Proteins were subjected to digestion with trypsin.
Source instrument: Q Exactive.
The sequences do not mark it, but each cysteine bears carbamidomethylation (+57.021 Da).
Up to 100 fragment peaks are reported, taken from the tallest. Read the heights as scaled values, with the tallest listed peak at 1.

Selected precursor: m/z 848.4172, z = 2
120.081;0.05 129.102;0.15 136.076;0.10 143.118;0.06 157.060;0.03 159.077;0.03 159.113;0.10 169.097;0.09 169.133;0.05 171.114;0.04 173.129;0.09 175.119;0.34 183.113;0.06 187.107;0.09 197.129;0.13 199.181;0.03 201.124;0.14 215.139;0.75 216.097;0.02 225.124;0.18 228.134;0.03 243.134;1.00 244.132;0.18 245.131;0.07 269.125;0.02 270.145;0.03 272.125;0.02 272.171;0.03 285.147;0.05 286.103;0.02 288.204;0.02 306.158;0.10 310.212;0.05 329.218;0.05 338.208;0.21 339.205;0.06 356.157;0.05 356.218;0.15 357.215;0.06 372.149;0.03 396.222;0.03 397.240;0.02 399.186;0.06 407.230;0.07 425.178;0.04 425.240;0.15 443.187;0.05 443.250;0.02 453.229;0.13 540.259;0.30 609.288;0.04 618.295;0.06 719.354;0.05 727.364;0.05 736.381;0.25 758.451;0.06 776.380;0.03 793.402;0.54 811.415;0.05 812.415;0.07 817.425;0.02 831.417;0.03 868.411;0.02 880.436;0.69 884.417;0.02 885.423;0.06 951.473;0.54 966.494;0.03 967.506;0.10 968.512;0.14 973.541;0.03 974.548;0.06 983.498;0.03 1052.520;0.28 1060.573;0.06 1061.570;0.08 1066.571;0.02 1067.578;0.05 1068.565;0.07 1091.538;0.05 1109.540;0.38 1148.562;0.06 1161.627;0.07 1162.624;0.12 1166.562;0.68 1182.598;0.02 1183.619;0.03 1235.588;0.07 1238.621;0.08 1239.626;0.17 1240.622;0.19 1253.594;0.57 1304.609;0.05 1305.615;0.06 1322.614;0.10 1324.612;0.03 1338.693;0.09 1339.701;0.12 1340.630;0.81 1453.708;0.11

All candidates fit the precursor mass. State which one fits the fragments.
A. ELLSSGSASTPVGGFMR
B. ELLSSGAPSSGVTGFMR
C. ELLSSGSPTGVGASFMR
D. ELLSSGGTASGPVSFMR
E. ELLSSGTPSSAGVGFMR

D
Matched b and y ions stand at 13 for A, 12 for B, 13 for C, 18 for D and 12 for E.

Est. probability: 90%
Matched peaks: 120.081 imm F; 159.077 GT internal; 159.113 VS-CO internal; 169.097 VS-H2O internal; 169.133 PV-CO internal; 173.129 LS-CO internal; 175.119 y1; 183.113 LS-H2O internal; 187.107 VS internal; 197.129 PV internal; 201.124 LS internal; 215.139 a2; 216.097 GGT internal; 225.124 b2-H2O; 243.134 b2; 306.158 y2; 338.208 b3-H2O; 356.218 b3; 425.240 b4-H2O; 443.250 b4; 453.229 y3; 540.259 y4; 618.295 y13-H2O 2+; 719.354 y6-NH3; 727.364 y15 2+; 736.381 y6; 776.380 y7-NH3; 793.402 y7; 880.436 y8; 885.423 b10-H2O; 951.473 y9; 1052.520 y10; 1091.538 y11-H2O; 1109.540 y11; 1148.562 y12-H2O; 1166.562 y12; 1235.588 y13-H2O; 1253.594 y13; 1322.614 y14-H2O; 1340.630 y14; 1453.708 y15
Another precursor seems to contribute: AKSESFAYPAINVTSSQTLNAALR [z=3] - 288.204 y2; 758.451 y7; 884.417 b8; 973.541 y9; 1060.573 y10; 1161.627 y11